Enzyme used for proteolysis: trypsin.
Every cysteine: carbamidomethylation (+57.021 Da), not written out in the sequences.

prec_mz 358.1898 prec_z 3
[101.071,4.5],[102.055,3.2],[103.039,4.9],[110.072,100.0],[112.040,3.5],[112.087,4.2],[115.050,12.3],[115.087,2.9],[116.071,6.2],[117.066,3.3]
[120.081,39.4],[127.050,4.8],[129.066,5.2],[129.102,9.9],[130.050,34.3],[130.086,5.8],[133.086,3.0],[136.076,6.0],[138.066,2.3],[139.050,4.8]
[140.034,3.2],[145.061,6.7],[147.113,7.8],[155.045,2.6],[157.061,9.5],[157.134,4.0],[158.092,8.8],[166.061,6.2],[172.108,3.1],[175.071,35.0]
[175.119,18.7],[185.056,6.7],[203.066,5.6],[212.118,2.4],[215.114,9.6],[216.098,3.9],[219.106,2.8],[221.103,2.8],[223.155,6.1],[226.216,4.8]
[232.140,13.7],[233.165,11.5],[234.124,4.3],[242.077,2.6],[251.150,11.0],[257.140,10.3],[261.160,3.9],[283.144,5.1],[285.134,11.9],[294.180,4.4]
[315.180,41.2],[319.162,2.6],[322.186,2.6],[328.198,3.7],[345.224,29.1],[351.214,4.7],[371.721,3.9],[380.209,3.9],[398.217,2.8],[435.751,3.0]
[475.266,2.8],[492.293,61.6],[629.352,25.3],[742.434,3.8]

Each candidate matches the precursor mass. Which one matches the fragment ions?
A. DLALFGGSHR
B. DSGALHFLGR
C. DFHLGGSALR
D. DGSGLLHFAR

B = DSGALHFLGR.

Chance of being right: 99%
Labelled peaks:
| m/z | ion |
|---|---|
| 175.119 | y1 |
| 232.140 | y2 |
| 345.224 | y3 |
| 492.293 | y4 |
| 629.352 | y5 |
| 315.180 | y5²⁺ |
| 742.434 | y6 |
| 371.721 | y6²⁺ |
| 435.751 | y8²⁺ |
| 203.066 | b2 |
| 158.092 | y1-NH3 |
| 215.114 | y2-NH3 |
| 328.198 | y3-NH3 |
| 475.266 | y4-NH3 |
| 185.056 | b2-H2O |
| 242.077 | b3-H2O |
| 175.071 | a2 |
| 101.071 | int GA-CO |
| 117.066 | int SG-CO |
| 127.050 | int SG-H2O |
| 129.066 | int GA |
| 145.061 | int SG |
| 216.098 | int SGA |
| 223.155 | int LH-CO |
| 233.165 | int FL-CO |
| 251.150 | int LH |
| 257.140 | int HF-CO |
| 261.160 | int FL |
| 285.134 | int HF |
| 322.186 | int ALH |
| 398.217 | int LHF |
| 110.072 | imm. H |
| 112.087 | imm. R-NH3 |
| 120.081 | imm. F |